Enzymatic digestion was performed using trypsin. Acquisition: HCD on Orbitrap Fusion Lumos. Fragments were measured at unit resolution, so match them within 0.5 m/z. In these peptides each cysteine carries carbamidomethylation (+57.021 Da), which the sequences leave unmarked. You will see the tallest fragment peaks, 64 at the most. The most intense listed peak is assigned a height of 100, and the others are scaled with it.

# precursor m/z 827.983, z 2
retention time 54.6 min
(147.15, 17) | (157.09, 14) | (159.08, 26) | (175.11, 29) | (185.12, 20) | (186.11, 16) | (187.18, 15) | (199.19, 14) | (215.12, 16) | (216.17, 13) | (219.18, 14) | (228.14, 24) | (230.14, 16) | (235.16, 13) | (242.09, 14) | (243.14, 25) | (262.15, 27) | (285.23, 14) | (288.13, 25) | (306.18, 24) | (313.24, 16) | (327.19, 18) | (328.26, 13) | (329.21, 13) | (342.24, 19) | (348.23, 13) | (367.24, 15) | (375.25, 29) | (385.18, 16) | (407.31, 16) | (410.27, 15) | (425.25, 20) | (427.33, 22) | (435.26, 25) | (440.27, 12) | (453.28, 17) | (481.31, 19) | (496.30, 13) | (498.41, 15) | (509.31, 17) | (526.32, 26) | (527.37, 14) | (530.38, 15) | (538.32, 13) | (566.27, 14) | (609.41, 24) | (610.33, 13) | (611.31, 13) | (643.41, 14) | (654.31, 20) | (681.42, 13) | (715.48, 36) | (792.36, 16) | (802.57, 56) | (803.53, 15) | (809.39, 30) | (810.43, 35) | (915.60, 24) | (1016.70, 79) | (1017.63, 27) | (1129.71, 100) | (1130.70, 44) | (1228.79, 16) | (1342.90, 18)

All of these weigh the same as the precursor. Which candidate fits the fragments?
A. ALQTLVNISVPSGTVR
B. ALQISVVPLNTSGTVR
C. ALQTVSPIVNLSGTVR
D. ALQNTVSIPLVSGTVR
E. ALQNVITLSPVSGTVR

Answer: E
Matched b and y ions per candidate: 10 for A, 6 for B, 7 for C, 8 for D and 14 for E.

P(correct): 0.99
Fragment matches: 1129.71: y11; 1016.70: y10; 802.57: y8; 1130.70: y11 iso1; 715.48: y7; 375.25: y3; 175.11: y1; 1017.63: y10 iso1; 526.32: b5; 915.60: y9; 427.33: b4; 185.12: b2; 1342.90: y13; 509.31: b5-NH3; 313.24: b3; 1228.79: y12; 498.41: a5; 803.53: y8 iso1; 410.27: b4-NH3; 285.23: a3; 157.09: y1-H2O or a2